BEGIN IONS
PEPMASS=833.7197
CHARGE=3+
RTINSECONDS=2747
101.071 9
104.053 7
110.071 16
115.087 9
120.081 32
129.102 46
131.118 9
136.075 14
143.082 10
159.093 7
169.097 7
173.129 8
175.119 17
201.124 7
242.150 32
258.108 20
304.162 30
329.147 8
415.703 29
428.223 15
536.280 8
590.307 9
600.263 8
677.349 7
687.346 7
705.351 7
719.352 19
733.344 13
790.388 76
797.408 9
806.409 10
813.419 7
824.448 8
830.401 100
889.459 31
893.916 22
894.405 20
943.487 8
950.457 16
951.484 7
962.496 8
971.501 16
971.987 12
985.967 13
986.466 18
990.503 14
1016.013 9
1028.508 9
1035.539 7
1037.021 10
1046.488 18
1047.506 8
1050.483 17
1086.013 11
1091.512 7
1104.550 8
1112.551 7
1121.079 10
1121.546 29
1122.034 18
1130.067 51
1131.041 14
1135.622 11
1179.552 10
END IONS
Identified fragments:
mz,ion
175.119,y1 +R
304.162,y2 +E
733.344,y7
830.401,y8 +P
415.703,y8^2
943.487,y9 +I
1046.488,y10 +C
893.916,y17^2
950.457,y18^2 +I
985.967,y19^2 +A
1050.483,y20^2 +E
1086.013,y21^2 +A
1121.546,y22^2 +A
143.082,b2 +AA
258.108,b3 +D
329.147,b4 +A
600.263,b7 +AEA
1091.512,b12
115.087,a2
242.150,internal AIG
101.071,Q immonium
120.081,F immonium
986.466,y19^2 isotope
Candidate peptides:
  AADAAEAIGEGLQSFCIPGSVADER, carrying a sodium ion in place of a proton (+21.982 Da) at an undetermined site (confidence 0.90)
Protein: GGGtGRT protein (Amuc_1903, B2UNK1); Taxon: Akkermansia muciniphila

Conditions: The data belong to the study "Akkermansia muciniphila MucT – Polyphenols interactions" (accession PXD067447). Source organism: Akkermansia muciniphila ATCC BAA-835. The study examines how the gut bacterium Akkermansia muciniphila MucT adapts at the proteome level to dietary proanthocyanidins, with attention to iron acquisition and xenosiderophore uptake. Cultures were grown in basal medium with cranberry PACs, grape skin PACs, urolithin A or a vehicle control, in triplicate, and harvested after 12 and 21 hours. The sample: strain: MucT (ATCC BAA-835); material: cells; medium: basal medium; treatment: vehicle control; time: 21 h. Proteins were subjected to digestion with trypsin. The mass spectrometer used was Orbitrap Exploris 480, with HCD as the fragmentation method.